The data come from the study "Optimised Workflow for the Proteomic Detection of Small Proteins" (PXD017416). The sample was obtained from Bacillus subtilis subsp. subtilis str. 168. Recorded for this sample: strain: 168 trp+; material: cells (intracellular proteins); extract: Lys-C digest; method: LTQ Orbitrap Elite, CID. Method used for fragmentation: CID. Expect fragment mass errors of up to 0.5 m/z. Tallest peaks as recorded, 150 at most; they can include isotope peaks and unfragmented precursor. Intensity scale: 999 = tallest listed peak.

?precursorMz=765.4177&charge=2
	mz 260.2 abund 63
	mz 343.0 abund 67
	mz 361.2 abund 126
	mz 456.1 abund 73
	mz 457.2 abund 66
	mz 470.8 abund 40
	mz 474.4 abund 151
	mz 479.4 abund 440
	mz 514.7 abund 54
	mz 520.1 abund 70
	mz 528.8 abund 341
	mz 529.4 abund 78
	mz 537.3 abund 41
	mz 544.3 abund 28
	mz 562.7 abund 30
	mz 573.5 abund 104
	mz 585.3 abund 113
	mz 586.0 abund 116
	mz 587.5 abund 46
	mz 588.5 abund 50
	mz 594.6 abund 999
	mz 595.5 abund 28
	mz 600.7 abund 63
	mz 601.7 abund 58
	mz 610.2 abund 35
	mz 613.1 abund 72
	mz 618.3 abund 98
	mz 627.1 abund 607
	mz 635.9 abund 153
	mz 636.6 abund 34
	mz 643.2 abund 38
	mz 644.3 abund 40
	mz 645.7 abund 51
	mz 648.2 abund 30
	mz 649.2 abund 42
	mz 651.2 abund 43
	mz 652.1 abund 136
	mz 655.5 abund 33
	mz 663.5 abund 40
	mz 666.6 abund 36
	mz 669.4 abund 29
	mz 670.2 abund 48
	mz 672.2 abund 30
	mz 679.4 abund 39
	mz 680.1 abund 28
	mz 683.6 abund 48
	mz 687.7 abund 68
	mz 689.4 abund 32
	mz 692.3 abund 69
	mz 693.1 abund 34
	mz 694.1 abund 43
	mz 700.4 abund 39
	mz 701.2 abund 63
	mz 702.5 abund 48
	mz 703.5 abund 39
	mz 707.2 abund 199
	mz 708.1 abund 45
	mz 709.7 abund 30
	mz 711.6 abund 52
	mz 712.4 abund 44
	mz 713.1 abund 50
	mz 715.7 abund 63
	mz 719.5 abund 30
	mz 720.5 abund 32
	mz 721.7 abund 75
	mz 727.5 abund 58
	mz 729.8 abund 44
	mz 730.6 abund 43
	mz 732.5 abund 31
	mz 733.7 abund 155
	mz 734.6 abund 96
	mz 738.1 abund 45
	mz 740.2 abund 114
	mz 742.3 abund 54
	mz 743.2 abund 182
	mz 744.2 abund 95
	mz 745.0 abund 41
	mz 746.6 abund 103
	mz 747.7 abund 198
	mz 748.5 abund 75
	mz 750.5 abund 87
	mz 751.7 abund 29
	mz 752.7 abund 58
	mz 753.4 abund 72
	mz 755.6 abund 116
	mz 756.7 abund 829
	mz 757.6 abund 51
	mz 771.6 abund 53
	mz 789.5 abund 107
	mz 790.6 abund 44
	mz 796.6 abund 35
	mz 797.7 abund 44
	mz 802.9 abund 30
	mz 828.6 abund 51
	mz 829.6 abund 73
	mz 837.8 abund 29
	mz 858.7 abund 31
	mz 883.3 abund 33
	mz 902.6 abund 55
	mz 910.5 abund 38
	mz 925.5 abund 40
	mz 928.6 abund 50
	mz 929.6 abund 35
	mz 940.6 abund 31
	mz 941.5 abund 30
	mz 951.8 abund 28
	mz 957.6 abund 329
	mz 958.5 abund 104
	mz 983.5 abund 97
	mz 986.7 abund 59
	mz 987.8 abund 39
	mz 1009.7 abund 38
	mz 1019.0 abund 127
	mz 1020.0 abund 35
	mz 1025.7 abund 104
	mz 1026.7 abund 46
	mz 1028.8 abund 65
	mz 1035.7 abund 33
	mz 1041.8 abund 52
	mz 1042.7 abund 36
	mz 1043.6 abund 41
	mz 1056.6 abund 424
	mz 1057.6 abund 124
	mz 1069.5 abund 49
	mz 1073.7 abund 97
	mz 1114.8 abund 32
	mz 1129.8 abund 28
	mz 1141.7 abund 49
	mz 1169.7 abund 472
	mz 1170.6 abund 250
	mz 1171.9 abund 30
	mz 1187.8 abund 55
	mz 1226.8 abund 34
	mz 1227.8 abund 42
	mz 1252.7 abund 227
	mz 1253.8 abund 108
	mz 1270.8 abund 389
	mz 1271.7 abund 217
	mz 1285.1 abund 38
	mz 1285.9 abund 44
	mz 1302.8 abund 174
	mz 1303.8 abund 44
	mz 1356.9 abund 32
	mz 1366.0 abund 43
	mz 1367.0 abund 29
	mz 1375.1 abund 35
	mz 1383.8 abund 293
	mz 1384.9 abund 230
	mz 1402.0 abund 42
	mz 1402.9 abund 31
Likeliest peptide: (cam)-VADNSGAREVLTIK - 75%
Neutral mass: 1528.821 Da
Peak labels:
260.2	y2
361.2	y3
474.4	y4
479.4	b9^2+
544.3	b5
573.5	y5
594.6	y11^2+
635.9	b12^2+
652.1	y12^2+
756.7	parent-18^2+
858.7	y7
940.6	b9-17
957.6	b9
958.5	b9 isotope
986.7	y9
987.8	y9 isotope
1056.6	b10
1057.6	b10 isotope
1073.7	y10
1169.7	b11
1170.6	b11 isotope
1187.8	y11
1252.7	b12-18
1253.8	b12-18 isotope
1270.8	b12
1271.7	b12 isotope
1302.8	y12
1303.8	y12 isotope
1383.8	b13
1384.9	b13 isotope